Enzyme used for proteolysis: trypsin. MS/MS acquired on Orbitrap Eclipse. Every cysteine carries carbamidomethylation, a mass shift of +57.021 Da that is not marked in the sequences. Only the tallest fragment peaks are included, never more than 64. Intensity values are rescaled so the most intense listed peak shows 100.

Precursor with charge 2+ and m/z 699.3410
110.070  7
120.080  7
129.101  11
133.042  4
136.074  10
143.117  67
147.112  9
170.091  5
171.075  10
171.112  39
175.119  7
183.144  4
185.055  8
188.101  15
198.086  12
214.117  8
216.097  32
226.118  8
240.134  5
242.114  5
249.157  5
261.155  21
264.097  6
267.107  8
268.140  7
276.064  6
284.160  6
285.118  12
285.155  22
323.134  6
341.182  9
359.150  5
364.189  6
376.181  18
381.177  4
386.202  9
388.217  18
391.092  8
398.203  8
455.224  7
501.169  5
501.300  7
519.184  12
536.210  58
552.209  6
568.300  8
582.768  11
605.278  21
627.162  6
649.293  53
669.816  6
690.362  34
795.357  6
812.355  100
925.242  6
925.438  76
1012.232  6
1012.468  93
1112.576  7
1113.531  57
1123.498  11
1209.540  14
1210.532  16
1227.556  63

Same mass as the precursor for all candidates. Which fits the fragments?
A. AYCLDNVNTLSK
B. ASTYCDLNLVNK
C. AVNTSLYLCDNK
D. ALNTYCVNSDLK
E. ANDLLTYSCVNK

C
Matching b and y ions: 2 for A, 2 for B, 13 for C, 1 for D and 2 for E.

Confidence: almost certain, 99%
Peak annotations: 812.355 -> y6, 1012.468 -> y8, 925.438 -> y7, 143.117 -> a2, 1227.556 -> y10, 536.210 -> y4, 1113.531 -> y9, 649.293 -> y5, 171.112 -> b2, 216.097 -> int(NT), 285.155 -> b3, 605.278 -> y10-H2O 2+, 261.155 -> y2, 376.181 -> y3, 1210.532 -> y10-NH3, 188.101 -> int(NT-CO), 1209.540 -> y10-H2O, 198.086 -> int(NT-H2O), 519.184 -> y4-NH3, 129.101 -> y1-H2O, 136.074 -> imm. Y, 386.202 -> b4, 147.112 -> y1, 214.117 -> int(VN), 568.300 -> b6-H2O, 455.224 -> b5-H2O, 552.209 -> int(YLCD), 276.064 -> int(CD), 359.150 -> y3-NH3, 133.042 -> imm. C(cam)